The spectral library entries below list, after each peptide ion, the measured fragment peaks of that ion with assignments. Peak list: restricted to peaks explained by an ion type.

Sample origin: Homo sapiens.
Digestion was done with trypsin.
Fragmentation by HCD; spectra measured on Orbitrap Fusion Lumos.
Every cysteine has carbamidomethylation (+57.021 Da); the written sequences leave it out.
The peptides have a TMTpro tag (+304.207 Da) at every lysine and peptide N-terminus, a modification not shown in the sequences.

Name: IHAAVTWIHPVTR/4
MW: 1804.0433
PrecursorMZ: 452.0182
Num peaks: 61
110.072 100 imm. H
115.087 2 internal AA-CO
143.082 2 internal AA
143.118 5 internal AV-CO
158.093 2 y1-NH3
159.092 26 imm. W
169.134 8 internal PV-CO
171.113 2 internal AV
175.119 11 y1
181.108 2 internal HA-CO
197.128 5 internal PV
201.123 3 internal VT
209.103 2 internal HA
223.155 1 internal IH-CO
235.119 3 internal HP
236.648 11 y4^2
251.150 3 internal IH
254.150 2 internal AVT-H2O
259.140 8 y2-NH3
260.140 6 internal TW-CO
272.161 3 internal AVT
276.167 8 y2
278.183 41 b2^2
288.134 7 internal TW
296.172 3 y5-H2O^2
298.176 2 internal PVT
305.177 8 y5^2
305.215 11 tag ion
313.701 28 b3^2
343.198 2 internal AAVT
349.220 46 b4^2
358.208 2 y3-NH3
375.235 12 y3
390.304 16 a1
398.754 19 b5^2
418.299 61 b1
435.235 1 internal HPVT
437.229 2 internal WIH
440.273 43 b6-H2O^2
446.245 1 y7-NH3^2
449.278 11 b6^2
454.278 2 y4-H2O
455.261 10 y4-NH3
472.288 99 y4
505.282 2 y8^2
505.783 2 y8^2 isotope
527.364 1 a2
538.278 1 internal TWIH
542.317 2 b7^2
555.358 10 b2
591.336 3 y5-H2O
592.321 2 y5-NH3
609.346 31 y5
626.394 5 b3
697.432 6 b4
722.430 15 y6
796.500 4 b5
879.537 6 b6-H2O
897.546 4 b6
908.508 9 y7
1009.556 7 y8
P(correct): 99%

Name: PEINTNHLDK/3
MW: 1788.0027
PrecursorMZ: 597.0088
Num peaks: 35
110.071 67 imm. H
223.155 6 internal HL-CO
251.150 10 internal HL
252.109 5 internal NH
305.214 24 tag ion
408.748 25 y4^2
451.320 67 y1
465.770 5 y5^2
503.315 6 a2
531.310 52 b2
547.284 6 b7-NH3^2
547.785 7 b7-NH3^2 isotope
555.796 23 b7^2
566.347 100 y2
591.004 5 precursor-H2O^3
591.333 20 precursor-NH3^3
591.667 37 precursor-NH3^3 isotope
616.399 8 a3
644.394 36 b3
661.340 4 b9-NH3^2
661.421 5 y3-H2O
669.852 8 b9^2
670.352 9 b9^2 isotope
679.431 74 y3
758.437 34 b4
816.490 13 y4
841.474 6 b5-H2O
859.484 20 b5
930.531 8 y5
945.533 8 a6
955.516 5 b6-H2O
973.526 67 b6
1031.577 4 y6
1128.599 4 y7-NH3
1145.624 6 y7
P(correct): 99%

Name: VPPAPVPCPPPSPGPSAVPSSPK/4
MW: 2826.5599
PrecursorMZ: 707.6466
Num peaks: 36
254.113 10 internal PSS-H2O
266.150 6 internal PPA
272.124 5 internal PSS
274.690 14 y2^2
305.214 7 tag ion
309.201 5 y3-H2O^2
318.206 5 y3^2
339.166 4 internal PSPG
363.202 4 internal PPAP
376.288 9 a1
379.197 18 internal PPPS
404.283 86 b1
410.203 10 internal PGPSA
410.249 21 y5^2
451.320 17 y1
462.271 49 internal PPAPV
501.336 4 b2
509.272 10 internal PGPSAV
533.271 3 internal PPPSPG
548.373 67 y2
598.389 4 b3
617.395 4 y3-H2O
635.405 21 y3
636.281 16 internal PCPPPS
641.432 3 a4
669.426 73 b4
722.437 14 y4
801.479 5 y5-H2O
804.950 7 y14^2
805.451 10 y14^2 isotope
819.490 100 y5
837.552 5 a6
853.475 12 y15^2
853.977 16 y15^2 isotope
865.547 38 b6
1122.630 8 b8
P(correct): 99%

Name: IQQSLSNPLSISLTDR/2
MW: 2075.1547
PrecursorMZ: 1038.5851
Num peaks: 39
175.119 82 y1
305.214 46 tag ion
390.304 50 a1
391.193 11 y3
418.299 100 b1
504.276 10 y4
546.357 56 b2
591.310 35 y5
646.421 10 a3
674.416 29 b3
743.436 11 b4-H2O
761.449 32 b4
791.426 18 y7
856.520 12 b5-H2O
874.531 21 b5
961.562 16 b6
984.534 11 y9-NH3
1001.562 55 y9
1030.078 34 precursor-NH3^2
1030.572 62 precursor-NH3^2 isotope
1057.598 12 b7-H2O
1075.607 43 b7
1098.581 9 y10-NH3
1099.587 9 y10-NH3 isotope
1115.606 14 y10
1116.608 18 y10 isotope
1202.638 28 y11
1203.641 41 y11 isotope
1285.745 8 b9
1286.741 12 b9 isotope
1315.722 17 y12
1316.723 23 y12 isotope
1372.774 10 b10
1402.750 32 y13
1530.810 17 y14
1640.861 9 y15-H2O
1641.849 23 y15-NH3
1642.847 25 y15-NH3 isotope
1658.868 31 y15
P(correct): 99%

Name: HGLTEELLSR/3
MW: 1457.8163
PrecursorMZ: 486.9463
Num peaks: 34
110.071 11 imm. H
158.092 5 y1-NH3
175.119 21 y1
203.102 9 internal TE-CO
221.640 100 b1^2
231.097 14 internal TE
245.124 10 y2-NH3
250.151 86 b2^2
259.092 6 internal EE
262.151 20 y2
305.214 7 tag ion
306.693 17 b3^2
348.212 44 b4-H2O^2
357.217 10 b4^2
358.208 7 y3-NH3
360.140 13 internal TEE
375.235 28 y3
412.733 9 b5-H2O^2
414.279 17 a1
421.738 9 b5^2
442.274 32 b1
473.224 4 internal LTEE
477.254 5 b6-H2O^2
499.295 87 b2
584.385 8 a3
612.379 15 b3
617.362 52 y5
728.393 14 y6-H2O
746.404 46 y6
829.442 10 y7-H2O
847.451 71 y7
960.535 7 y8
999.547 4 y9-H2O
1017.557 17 y9
P(correct): 99%